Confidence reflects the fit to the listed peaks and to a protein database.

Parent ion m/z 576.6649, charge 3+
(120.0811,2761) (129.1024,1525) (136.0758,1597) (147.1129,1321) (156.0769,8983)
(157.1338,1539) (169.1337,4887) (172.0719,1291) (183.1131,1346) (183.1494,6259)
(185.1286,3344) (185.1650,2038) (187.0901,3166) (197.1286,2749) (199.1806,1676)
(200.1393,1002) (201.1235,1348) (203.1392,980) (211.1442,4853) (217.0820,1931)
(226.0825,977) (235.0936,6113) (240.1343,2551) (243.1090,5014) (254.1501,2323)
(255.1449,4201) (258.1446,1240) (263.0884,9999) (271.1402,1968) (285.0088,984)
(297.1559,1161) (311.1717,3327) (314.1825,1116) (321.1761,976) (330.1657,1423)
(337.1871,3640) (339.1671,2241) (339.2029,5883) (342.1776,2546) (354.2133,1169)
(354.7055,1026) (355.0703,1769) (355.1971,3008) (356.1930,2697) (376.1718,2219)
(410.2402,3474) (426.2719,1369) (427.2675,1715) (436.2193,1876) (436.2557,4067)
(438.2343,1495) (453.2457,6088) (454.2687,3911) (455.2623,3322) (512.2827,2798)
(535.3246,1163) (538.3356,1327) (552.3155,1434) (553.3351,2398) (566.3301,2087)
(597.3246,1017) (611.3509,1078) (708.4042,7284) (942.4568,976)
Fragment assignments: {"156.0769": "y1 +H", "255.1449": "y2 +V", "354.2133": "y3 +V", "512.2827": "y5 +GT", "611.3509": "y6 +V", "708.4042": "y7 +P", "354.7055": "y7++", "271.1402": "b3 +VGN", "342.1776": "b4 +A", "455.2623": "b5 +L", "552.3155": "b6 +P", "438.2343": "b5-NH3", "129.1024": "a2", "314.1825": "a4", "427.2675": "a5", "240.1343": "internal-VGT-H2O", "243.1090": "internal-GNA", "254.1501": "internal-PVG", "258.1446": "internal-VGT", "339.2029": "internal-PLQ", "355.1971": "internal-PVGT", "356.1930": "internal-LQN", "453.2457": "internal-PLQN", "454.2687": "internal-PVGTV", "553.3351": "internal-PVGTVV", "566.3301": "internal-PLQNI"}
Proposed peptides: {"VGNALPLQNIPVGTVVH": "firm, 99%"}
Modifications: none; Elemental formula: C78H130N22O22; Monoisotopic mass: 1726.9730 Da; Precursor error: -0.1 ppm; Bonds covered: 10 of 16; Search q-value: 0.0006; Protein match: Large ribosomal subunit protein uL2 (rplB, P60431); Protein positions: 126-142; Taxon: Staphylococcus aureus; Peptide ends: one end was not made by the enzyme; Residues the ladder does not order: V1-N3, L7-I10, G13-T14

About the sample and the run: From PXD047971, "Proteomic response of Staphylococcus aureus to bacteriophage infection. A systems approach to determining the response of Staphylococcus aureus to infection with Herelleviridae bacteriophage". The biological material was derived from Staphylococcus aureus. Recorded for this sample: strain: SA191REV (sequence type 239); material: cells; medium: LB. The protease here was trypsin. Note that the instrument was Q Exactive HF.